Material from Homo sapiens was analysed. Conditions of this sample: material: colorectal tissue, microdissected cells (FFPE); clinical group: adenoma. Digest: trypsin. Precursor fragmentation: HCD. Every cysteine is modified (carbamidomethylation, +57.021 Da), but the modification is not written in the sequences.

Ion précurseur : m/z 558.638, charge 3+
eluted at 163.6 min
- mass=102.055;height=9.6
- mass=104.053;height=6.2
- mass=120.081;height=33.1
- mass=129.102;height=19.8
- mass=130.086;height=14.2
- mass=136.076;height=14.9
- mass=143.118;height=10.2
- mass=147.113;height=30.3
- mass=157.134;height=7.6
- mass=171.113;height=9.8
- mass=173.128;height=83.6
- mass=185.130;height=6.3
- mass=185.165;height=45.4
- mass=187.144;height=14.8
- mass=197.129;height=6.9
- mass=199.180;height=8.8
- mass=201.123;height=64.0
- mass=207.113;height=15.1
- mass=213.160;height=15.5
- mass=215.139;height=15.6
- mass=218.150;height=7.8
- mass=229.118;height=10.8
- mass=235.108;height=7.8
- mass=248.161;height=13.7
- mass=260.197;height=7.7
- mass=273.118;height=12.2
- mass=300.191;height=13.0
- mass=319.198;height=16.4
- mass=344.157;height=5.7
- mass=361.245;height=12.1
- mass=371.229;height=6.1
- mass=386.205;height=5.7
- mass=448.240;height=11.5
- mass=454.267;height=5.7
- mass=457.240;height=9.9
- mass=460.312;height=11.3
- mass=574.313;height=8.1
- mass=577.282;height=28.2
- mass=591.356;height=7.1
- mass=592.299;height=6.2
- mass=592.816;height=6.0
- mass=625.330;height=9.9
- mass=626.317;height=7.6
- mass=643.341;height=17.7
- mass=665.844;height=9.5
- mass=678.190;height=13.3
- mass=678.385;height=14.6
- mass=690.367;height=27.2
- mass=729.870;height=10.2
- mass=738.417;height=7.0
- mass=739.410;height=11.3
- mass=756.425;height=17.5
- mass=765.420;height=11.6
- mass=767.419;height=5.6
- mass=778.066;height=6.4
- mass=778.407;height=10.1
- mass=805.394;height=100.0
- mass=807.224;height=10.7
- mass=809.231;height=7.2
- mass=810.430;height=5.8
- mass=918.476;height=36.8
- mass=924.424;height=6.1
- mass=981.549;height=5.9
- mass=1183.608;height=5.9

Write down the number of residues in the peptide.
A total of 16 residues.

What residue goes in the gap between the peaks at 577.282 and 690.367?
The gap comes to 113.085. The residue that fits is leucine or isoleucine (L/I), residue mass 113.084.

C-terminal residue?
That is lysine (K).

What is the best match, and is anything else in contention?
SLVATGNLLDLEETAK (prob. 0.99)

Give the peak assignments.
E immonium = 102.055 | y1-H2O+ = 129.102 | y1-NH3+ = 130.086 | int. VA-CO = 143.118 | y1+ = 147.113 | int. VA = 171.113 | a2+ = 173.128 | int. LV-CO = 185.165 | b2+ = 201.123 | int. LV = 213.160 | y2+ = 218.150 | int. LD = 229.118 | int. TGN = 273.118 | b3+ = 300.191 | y3+ = 319.198 | int. ATGN = 344.157 | b4+ = 371.229 | int. TGNL = 386.205 | y4+ = 448.240 | b5-H2O+ = 454.267 | y5+ = 577.282 | y11-H2O++ = 592.816 | b7-H2O+ = 625.330 | b7-NH3+ = 626.317 | b7+ = 643.341 | y6+ = 690.367 | b8-H2O+ = 738.417 | b8+ = 756.425 | y7+ = 805.394 | y8+ = 918.476

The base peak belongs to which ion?
m/z 805.394 = y7+; the last 7 residues (DLEETAK), charge 1+.

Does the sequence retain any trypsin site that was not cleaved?
Count: 0.

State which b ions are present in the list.
b2, b3, b4, b7 and b8.

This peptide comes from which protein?
Low density lipoprotein receptor adapter protein 1 (LDLRAP1, Q5SW96), residues 205 to 220.